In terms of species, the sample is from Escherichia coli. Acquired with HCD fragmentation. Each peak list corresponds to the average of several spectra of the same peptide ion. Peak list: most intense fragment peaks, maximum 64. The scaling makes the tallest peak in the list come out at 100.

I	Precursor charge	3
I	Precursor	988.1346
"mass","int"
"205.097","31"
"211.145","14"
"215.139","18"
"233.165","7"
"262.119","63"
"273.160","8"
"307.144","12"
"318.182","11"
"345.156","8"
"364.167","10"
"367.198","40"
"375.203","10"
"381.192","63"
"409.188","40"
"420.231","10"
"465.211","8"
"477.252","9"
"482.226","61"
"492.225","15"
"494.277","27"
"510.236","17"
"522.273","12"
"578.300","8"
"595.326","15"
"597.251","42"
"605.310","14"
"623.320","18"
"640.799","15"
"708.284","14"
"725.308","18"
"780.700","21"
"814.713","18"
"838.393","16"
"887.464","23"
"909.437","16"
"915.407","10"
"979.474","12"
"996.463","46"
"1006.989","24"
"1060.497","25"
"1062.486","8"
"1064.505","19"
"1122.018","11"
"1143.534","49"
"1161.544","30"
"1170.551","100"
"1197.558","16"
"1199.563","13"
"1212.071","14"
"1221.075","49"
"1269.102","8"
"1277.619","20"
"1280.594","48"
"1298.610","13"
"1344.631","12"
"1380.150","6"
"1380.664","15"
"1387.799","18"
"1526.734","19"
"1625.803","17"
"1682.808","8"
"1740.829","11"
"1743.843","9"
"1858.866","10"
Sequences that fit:
1. GFGFITPDDGSKDVFVHFSAIQN[Deamidated]DGYK (firm, 99%)
Molecular formula: C136H192N32O43; Theoretical neutral mass: 2961.3821 Da; Protein match: Cold shock protein CspA (cspA, P0A9X9); Position in protein: 17-43
Ion assignments: 1170.551 = y21++ | 381.192 = a4 | 262.119 = b3 | 482.226 = y4 | 1143.534 = y10 | 1221.075 = y22++ | 1280.594 = y11 | 996.463 = y9 | 597.251 = y5 | 367.198 = y3 | 409.188 = b4 | 205.097 = b2 | 1161.544 = y21-H2O++ | 494.277 = a5 | 1006.989 = y18++ | 1277.619 = y23++ | 1064.505 = y19++ | 1526.734 = y13 | 725.308 = y6 | 215.139 = int. IT | 623.320 = b6 | 1625.803 = y14 | 909.437 = y8 | 838.393 = y7 | 640.799 = y11++ | 595.326 = a6 | 605.310 = b6-H2O | 708.284 = y6-NH3 | 1212.071 = y22-H2O++ | 1298.610 = b24++ | 522.273 = b5 | 1122.018 = y20++ | 1740.829 = y15 | 318.182 = int. GFI | 273.160 = int. GSK | 1682.808 = b16 | 1269.102 = y23-NH3++